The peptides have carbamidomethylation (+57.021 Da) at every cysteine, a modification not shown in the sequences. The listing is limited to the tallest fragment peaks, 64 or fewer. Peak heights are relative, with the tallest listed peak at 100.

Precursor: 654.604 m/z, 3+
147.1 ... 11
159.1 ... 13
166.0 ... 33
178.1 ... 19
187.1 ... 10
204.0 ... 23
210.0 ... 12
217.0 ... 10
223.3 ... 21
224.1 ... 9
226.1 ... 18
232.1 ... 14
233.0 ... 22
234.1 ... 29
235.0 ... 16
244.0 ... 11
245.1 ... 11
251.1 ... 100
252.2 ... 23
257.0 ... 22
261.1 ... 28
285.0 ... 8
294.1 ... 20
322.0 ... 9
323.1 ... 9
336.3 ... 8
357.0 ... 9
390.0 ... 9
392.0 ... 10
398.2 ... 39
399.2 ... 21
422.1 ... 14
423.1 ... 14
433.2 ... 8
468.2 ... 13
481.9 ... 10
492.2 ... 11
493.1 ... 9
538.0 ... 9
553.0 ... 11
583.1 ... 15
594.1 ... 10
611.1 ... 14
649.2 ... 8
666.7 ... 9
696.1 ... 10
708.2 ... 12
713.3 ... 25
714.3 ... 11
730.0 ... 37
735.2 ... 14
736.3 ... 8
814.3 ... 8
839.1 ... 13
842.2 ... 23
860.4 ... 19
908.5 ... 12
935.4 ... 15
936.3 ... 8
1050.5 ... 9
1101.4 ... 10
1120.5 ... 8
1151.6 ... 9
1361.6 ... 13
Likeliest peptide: CACSN[Ammonia-loss]HEPYFGYAGAFK
ID confidence: leaning
Other contenders: nothing close
Precursor neutral mass: 1960.790 Da
Peak annotations: 147.1 [y1]; 204.0 [a2]; 232.1 [b2]; 294.1 [y2]; 357.0 [b6++ or y7++]; 392.0 [b3]; 696.1 [b6-NH3]; 713.3 [y7]; 714.3 [y7 13C]; 735.2 [b12++]; 842.2 [b7]; 860.4 [y8]; 908.5 [b16++]; 1120.5 [y10]

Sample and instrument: Digestion was done with trypsin. The peptide ions were fragmented by HCD. Fragment tolerance: 0.5 m/z.